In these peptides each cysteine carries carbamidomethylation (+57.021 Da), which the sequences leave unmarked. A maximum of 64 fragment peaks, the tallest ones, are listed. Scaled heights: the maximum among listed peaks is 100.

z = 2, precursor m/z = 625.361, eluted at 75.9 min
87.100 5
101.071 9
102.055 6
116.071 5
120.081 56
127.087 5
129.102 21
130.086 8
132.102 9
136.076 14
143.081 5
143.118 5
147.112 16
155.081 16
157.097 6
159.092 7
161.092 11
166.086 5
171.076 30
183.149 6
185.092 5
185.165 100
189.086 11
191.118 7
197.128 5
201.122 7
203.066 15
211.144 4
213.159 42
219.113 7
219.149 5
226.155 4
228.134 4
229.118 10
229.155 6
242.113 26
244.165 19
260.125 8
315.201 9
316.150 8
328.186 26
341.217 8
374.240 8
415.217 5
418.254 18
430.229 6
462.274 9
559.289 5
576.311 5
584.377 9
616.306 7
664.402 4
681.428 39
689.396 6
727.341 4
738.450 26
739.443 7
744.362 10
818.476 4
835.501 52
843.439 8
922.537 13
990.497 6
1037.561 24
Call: VLDSPGPPLNLK
Confidence: very strong
Modifications: none
Chemical formula: C57H96N14O17
Backbone bonds with an ion: 8 of 11
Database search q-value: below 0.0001
From protein: Titin isoform X1 (ttn.1, A0AC58GHJ4)
Order not fixed by the main ion series: V1-L2, P8-L9, N10-L11
Ions assigned: 147.11 (y1) | 374.24 (y3) | 584.38 (y5) | 681.43 (y6) | 341.22 (y6^2+) | 738.45 (y7) | 835.50 (y8) | 418.25 (y8^2+) | 922.54 (y9) | 1037.56 (y10) | 213.16 (b2) | 328.19 (b3) | 415.22 (b4) | 129.10 (y1-H2O) | 130.09 (y1-NH3) | 664.40 (y6-NH3) | 818.48 (y8-NH3) | 185.17 (a2) | 127.09 (int(PG-CO)) | 155.08 (int(PG)) | 157.10 (int(SP-CO)) | 183.15 (int(PL-CO)) | 185.09 (int(SP)) | 201.12 (int(LD-CO)) | 203.07 (int(DS)) | 211.14 (int(PL)) | 228.13 (int(LN)) | 229.12 (int(LD)) | 242.11 (int(SPG)) | 316.15 (int(LDS)) | 462.27 (int(PGPPL)) | 576.31 (int(PGPPLN))
Likely interfering peptide: TSAFVQWDAPK (2+), giving 189.09 (b2) | 244.17 (y2) | 260.13 (b3) | 315.20 (y3) | 430.23 (y4) | 616.31 (y5) | 744.36 (y6) | 843.44 (y7) | 990.50 (y8)

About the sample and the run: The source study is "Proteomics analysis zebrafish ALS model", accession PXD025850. Sample: Danio rerio. The sample: material: whole larvae; time: 6 days post fertilization. Peptides were produced with trypsin as the protease. Mass spectrometer: Q Exactive.